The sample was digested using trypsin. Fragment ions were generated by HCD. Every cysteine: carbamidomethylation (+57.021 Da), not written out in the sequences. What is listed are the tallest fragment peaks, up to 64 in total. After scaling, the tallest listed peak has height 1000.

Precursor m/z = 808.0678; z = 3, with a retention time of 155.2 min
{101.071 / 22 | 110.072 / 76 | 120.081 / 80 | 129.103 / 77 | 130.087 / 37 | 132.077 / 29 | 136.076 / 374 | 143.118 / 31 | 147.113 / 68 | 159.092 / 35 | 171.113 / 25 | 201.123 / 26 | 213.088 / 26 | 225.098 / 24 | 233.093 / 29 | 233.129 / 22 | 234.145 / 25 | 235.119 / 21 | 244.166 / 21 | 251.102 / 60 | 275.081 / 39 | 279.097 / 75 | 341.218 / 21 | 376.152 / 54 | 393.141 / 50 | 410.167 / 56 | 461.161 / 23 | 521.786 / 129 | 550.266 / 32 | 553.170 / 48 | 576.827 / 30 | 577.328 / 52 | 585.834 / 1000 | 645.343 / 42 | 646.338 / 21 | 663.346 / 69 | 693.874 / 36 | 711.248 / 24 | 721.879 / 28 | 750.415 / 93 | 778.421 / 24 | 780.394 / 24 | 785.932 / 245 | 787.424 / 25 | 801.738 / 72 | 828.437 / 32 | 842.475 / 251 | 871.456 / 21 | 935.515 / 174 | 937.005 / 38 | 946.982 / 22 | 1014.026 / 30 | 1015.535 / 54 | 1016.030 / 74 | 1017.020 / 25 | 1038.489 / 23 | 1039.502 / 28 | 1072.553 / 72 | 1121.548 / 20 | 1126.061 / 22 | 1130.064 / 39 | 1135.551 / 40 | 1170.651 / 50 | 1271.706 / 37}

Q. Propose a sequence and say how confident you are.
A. YDNCWLALTDPRDVARIESK [confident, 99%]

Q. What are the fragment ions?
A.
129.103  y1-H2O
130.087  y1-NH3
136.076  imm(Y)
143.118  internal VA-CO
147.113  y1
159.092  imm(W)
171.113  internal VA
213.088  internal DP
234.145  y2
251.102  a2
275.081  internal NC
279.097  b2
393.141  b3
461.161  internal NCW
553.170  b4
576.827  y10-H2O^2
585.834  y10^2
693.874  y12^2
750.415  y13^2
785.932  y14^2
842.475  y15^2
935.515  y16^2
1015.535  y17^2
1016.030  y17^2 isotope
1072.553  y18^2
1121.548  y19-NH3^2
1130.064  y19^2
1170.651  y10

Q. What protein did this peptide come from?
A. Phosphoenolpyruvate carboxykinase, cytosolic [GTP] (PCK1, P35558), residues 72 to 91.